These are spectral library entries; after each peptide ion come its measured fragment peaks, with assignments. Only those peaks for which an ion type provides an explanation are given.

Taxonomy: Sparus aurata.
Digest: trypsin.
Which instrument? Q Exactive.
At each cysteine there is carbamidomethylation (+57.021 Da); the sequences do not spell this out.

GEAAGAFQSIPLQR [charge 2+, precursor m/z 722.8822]
[120.081,78][immonium F] [175.119,34][y1] [187.071,47][b2] [258.108,59][b3] [513.313,100][y4] [713.426,58][y6]
[841.486,85][y7] [988.558,68][y8] [1116.603,38][y10]
Match confidence: very high

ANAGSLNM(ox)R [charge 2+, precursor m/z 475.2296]
[86.097,21][immonium L/I] [87.056,6][immonium N] [101.072,9][internal-AG-28] [129.066,4][internal-AG] [158.093,22][a2] [169.061,30][b2-17]
[173.129,4][internal-SL-28] [175.119,17][y1] [183.113,5][internal-SL-18] [186.088,100][b2] [201.124,20][internal-SL] [240.098,6][b3-17]
[243.109,4][internal-NAG] [257.125,14][b3] [258.145,5][internal-GSL] [297.120,11][b4-17] [322.155,6][y2] [338.166,5][y6-18^2+]
[372.200,12][y3-64] [436.198,21][y3] [485.284,14][y4-64] [549.283,15][y4] [572.317,16][y5-64] [629.337,25][y6-64]
[636.315,15][y5] [693.336,19][y6] [700.375,18][y7-64] [764.374,12][y7]
Match confidence: very high

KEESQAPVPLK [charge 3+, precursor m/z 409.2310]
[86.097,100][immonium L/I] [101.071,18][immonium Q] [101.107,6][a1] [102.055,19][immonium E] [129.102,49][y1-18] [130.086,24][y1-17]
[147.113,47][y1] [169.097,5][internal-AP] [169.133,16][internal-PV-28] [183.149,17][internal-PL-28] [197.128,18][internal-PV] [211.144,18][internal-PL]
[216.097,5][internal-SQ] [260.196,11][y2] [277.189,4][y5^2+] [339.238,4][y3-18] [357.249,95][y3] [387.187,5][b3]
[456.208,11][b4-18] [456.318,11][y4] [474.219,10][b4] [553.369,23][y5] [584.267,4][b5-18] [585.246,5][b5-17]
[602.277,15][b5] [673.313,6][b6]
Match confidence: very high

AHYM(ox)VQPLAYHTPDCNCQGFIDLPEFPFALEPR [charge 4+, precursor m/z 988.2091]
[272.171,23][y2] [372.166,7][b3] [374.171,11][internal-PEF] [376.186,6][internal-FID] [401.214,5][y3] [448.164,3][internal-HYM(ox)]
[514.297,4][y4] [519.201,7][b4] [585.334,5][y5] [601.812,7][y10^2+] [618.269,5][b5] [732.404,7][y6]
[746.328,16][b6] [829.455,46][y7] [957.915,5][b16^2+] [976.522,18][y8] [1130.470,7][b19^2+] [1202.618,100][y10]
[1263.626,3][b11-64] [1315.699,7][y11] [1428.669,5][b12] [1430.723,12][y12]
Match confidence: very high